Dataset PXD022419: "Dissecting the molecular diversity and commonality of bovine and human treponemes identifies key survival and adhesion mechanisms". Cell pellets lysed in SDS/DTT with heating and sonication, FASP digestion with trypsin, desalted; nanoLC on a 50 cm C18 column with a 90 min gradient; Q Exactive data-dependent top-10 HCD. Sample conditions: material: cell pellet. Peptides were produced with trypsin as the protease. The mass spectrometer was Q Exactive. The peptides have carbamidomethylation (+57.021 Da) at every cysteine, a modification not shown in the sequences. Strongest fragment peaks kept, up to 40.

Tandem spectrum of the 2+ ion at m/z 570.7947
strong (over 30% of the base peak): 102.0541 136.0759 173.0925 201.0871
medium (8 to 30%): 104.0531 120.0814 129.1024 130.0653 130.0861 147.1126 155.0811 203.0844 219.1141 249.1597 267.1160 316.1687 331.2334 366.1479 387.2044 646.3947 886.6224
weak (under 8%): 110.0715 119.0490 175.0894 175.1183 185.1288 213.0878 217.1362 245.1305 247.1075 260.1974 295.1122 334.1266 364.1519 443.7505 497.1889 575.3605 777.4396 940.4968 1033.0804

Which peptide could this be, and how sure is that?
AEYMAMIALK
Match probability: 99%

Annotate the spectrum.
147.1126 (y1), 260.1974 (y2), 331.2334 (y3), 575.3605 (y5), 646.3947 (y6), 777.4396 (y7), 940.4968 (y8), 201.0871 (b2), 364.1519 (b3), 129.1024 (y1-H2O), 130.0861 (y1-NH3), 173.0925 (a2), 175.0894 (internal MA-CO), 185.1288 (internal IA), 203.0844 (internal MA), 217.1362 (internal MI-CO), 245.1305 (internal MI), 267.1160 (internal YM-CO), 295.1122 (internal YM), 316.1687 (internal AMI), 334.1266 (internal MAM), 366.1479 (internal YMA), 387.2044 (internal AMIA), 497.1889 (internal YMAM), 102.0541 (immonium E), 104.0531 (immonium M), 136.0759 (immonium Y)

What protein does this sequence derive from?
Polyprenyl synthetase (TPHV1_60116, A0A0B7GX78, Treponema phagedenis), residues 246 to 255; number of other genes with the same peptide: 1.